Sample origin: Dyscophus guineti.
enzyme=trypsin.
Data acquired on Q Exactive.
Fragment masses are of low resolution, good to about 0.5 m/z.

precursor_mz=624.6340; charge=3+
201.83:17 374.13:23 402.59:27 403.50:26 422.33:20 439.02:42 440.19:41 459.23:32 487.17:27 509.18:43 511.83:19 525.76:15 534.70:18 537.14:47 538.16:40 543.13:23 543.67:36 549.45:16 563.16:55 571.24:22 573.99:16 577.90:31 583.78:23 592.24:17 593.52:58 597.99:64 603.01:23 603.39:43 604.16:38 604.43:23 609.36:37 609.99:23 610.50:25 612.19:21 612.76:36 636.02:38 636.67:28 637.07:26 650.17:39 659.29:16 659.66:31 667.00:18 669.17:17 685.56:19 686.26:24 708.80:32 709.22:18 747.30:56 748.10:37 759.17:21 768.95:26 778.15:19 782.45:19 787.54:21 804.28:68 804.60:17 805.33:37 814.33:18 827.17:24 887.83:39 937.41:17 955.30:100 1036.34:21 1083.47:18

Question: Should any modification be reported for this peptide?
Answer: Negative.

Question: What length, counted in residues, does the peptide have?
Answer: 16 amino acid residues.

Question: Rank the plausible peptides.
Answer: EYYVMTPALGPPNEYK (99%)

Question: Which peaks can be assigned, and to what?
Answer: b_8 at 955.30; y_7 at 804.28; y_11²⁺ at 593.52; y_6 at 747.30; b_10²⁺ at 563.16; b_4-H2O at 537.14; y_3 at 439.02; y_5 at 650.17; y_10²⁺ at 543.67; y_13²⁺ at 708.80; y_8²⁺ at 459.23; y_12²⁺ at 659.66; y_7²⁺ at 402.59; b_5 at 686.26; y_6²⁺ at 374.13; b_11²⁺ at 612.19; b_9-H2O²⁺ at 525.76

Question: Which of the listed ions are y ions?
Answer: y3, y5, y6, y7, y8, y10, y11, y12 and y13.

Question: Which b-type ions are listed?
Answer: b5, b8, b10 and b11.